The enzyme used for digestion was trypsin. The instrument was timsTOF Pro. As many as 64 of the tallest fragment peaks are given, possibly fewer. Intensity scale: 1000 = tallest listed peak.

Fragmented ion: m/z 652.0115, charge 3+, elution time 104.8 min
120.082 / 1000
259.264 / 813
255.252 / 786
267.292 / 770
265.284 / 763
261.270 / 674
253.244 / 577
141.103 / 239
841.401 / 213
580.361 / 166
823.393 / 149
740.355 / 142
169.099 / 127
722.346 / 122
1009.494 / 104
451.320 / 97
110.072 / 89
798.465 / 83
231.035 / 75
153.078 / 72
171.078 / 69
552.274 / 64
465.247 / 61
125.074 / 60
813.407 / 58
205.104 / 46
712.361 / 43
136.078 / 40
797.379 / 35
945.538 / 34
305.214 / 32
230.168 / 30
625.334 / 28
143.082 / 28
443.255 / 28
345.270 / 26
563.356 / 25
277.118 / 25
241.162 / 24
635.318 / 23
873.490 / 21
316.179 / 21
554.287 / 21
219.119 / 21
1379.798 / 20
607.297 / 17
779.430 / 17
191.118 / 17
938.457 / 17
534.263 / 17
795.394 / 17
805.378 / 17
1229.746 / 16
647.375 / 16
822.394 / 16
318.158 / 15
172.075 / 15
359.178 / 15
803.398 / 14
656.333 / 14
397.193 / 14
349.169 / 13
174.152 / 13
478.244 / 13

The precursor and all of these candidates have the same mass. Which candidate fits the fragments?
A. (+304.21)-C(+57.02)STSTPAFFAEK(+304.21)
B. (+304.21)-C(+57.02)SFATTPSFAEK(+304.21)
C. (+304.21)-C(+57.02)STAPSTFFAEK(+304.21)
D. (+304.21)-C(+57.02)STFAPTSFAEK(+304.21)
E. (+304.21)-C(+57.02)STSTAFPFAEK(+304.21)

(+304.21)-C(+57.02)STSTPAFFAEK(+304.21), candidate A. The b and y ions that match come to 10 for A, 6 for B, 7 for C, 6 for D and 7 for E.

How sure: almost certain
Ion assignments: 451.320 y1 | 580.361 y2 | 798.465 y4 | 945.538 y5 | 465.247 b1 | 552.274 b2 | 740.355 b4 | 841.401 b5 | 938.457 b6 | 1009.494 b7 | 534.263 b2-H2O | 635.318 b3-H2O | 722.346 b4-H2O | 823.393 b5-H2O | 625.334 a3 | 712.361 a4 | 813.407 a5 | 120.082 immonium F | 305.214 cleaved tag